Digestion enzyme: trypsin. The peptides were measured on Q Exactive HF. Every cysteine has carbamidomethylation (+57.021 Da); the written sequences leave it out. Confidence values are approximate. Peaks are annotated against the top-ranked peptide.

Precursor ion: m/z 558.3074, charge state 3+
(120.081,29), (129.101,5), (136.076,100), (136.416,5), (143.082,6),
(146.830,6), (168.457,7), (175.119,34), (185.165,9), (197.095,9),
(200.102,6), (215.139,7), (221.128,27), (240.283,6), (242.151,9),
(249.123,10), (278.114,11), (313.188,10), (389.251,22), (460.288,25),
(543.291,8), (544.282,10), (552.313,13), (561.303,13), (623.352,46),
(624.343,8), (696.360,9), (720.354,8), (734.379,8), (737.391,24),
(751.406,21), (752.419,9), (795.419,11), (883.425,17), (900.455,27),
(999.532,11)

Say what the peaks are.
* 136.076 = imm(Y)
* 623.352 = y5
* 175.119 = y1
* 120.081 = imm(F)
* 900.455 = y7
* 221.128 = a2
* 460.288 = y4
* 737.391 = y6
* 389.251 = y3
* 883.425 = y7-NH3
* 561.303 = b5
* 278.114 = int YN
* 999.532 = y8
* 249.123 = b2
* 544.282 = b5-NH3
* 313.188 = int IQA
* 242.151 = int IQ
* 543.291 = b5-H2O
* 215.139 = int TL
* 200.102 = int QA

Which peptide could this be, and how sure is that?
#1 TFIQAIVYNYATLR 0.99

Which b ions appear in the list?
b2 and b5.

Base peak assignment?
Ion: imm(Y). m/z: 136.076. Corresponds to the immonium ion of tyrosine.

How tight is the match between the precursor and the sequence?
The theoretical m/z is 558.3068, which gives an error of +1.2 ppm.

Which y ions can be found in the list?
y1, y3, y4, y5, y6, y7 and y8.